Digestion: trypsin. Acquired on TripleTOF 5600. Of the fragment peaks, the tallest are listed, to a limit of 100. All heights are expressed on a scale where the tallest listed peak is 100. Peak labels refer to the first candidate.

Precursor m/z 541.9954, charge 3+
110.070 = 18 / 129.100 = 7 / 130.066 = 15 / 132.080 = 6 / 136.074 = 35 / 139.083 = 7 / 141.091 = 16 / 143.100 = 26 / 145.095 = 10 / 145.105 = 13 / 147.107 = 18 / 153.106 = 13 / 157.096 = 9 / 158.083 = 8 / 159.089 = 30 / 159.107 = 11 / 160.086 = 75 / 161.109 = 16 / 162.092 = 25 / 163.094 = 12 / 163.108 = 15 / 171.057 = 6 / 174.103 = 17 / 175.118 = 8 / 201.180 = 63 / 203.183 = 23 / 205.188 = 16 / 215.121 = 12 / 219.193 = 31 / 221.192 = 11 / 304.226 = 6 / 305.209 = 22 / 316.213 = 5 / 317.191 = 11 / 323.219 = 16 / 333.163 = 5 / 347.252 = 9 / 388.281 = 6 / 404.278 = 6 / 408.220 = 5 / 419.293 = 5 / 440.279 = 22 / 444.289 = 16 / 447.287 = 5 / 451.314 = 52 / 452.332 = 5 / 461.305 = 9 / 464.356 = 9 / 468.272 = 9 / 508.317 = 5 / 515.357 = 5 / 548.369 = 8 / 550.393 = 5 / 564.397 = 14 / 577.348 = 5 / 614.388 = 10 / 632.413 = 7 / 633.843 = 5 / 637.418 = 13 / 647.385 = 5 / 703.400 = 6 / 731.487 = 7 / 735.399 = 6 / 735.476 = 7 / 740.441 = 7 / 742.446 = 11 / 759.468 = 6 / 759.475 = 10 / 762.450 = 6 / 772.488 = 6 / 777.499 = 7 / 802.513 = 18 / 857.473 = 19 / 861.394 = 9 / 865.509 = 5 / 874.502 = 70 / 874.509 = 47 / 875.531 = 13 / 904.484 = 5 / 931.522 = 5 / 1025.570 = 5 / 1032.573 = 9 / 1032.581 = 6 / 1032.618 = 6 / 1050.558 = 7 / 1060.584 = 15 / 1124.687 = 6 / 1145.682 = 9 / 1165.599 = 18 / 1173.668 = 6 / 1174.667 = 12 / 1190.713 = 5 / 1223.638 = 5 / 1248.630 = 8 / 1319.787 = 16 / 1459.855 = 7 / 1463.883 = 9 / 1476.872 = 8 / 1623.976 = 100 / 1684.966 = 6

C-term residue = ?
K = lysine.

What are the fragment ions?
y1 = 451.314, y2 = 564.397, y4 = 865.509, b1 = 461.305, b3²⁺ = 316.213, b4 = 759.475, b5 = 874.502, b6 = 1060.584, b7 = 1173.668, y7-H2O = 1145.682, b3-NH3 = 614.388, b4-NH3 = 742.446, b5-NH3 = 857.473, a6 = 1032.581, parent = 1623.976, imm(W) = 159.089, intact tag = 305.209

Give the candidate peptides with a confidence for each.
* (itraq8)-RVAQDWLK(itraq8) - secure, 99%

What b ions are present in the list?
b1, b3, b4, b5, b6 and b7.

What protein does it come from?
MICOS complex subunit Mic60 (Immt, Q8CAQ8), residues 718 to 725.